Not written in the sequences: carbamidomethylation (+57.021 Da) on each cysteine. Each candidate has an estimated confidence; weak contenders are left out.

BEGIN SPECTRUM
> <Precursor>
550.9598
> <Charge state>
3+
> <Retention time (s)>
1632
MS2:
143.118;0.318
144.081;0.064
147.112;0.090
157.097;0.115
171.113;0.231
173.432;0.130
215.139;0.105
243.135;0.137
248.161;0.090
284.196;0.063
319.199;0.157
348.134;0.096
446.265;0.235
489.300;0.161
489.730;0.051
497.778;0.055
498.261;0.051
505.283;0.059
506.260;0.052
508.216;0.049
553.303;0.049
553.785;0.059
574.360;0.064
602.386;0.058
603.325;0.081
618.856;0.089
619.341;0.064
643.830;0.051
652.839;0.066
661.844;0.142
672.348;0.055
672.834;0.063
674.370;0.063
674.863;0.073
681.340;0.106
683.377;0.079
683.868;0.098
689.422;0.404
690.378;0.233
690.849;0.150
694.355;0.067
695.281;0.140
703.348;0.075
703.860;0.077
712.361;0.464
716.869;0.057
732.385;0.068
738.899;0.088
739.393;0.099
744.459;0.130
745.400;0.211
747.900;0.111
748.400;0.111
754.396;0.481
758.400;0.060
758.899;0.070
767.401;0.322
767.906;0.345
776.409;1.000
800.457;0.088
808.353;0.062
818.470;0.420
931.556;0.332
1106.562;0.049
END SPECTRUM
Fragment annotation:
m/z 147.11: y1
m/z 157.10: b2
m/z 248.16: y2
m/z 446.27: y4
m/z 553.30: y10-H2O^2
m/z 553.79: y10-NH3^2
m/z 574.36: y5
m/z 618.86: y11^2
m/z 674.37: y12-H2O^2
m/z 674.86: y12-NH3^2
m/z 683.38: y12^2
m/z 738.90: y13-H2O^2
m/z 739.39: y13-NH3^2
m/z 744.46: y7
m/z 747.90: y13^2
m/z 748.40: y13^2 iso1
m/z 767.40: y14-H2O^2
m/z 767.91: y14-NH3^2
m/z 776.41: y14^2
m/z 808.35: b7
m/z 1106.56: y10-NH3
Putative IDs:
#1 VGEEIEIVGIKPTTK plus a calcium ion in place of two protons (+37.947 Da), site not determined (confidence 90%)
Protein's organism: Fusobacterium nucleatum

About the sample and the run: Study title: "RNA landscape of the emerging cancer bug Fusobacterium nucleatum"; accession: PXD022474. The material is from Fusobacterium nucleatum subsp. nucleatum ATCC 23726. Sample conditions: strain: ATCC 23726. The proteins underwent trypsin digestion. Tandem mass spectra were obtained on Orbitrap Fusion by means of HCD fragmentation.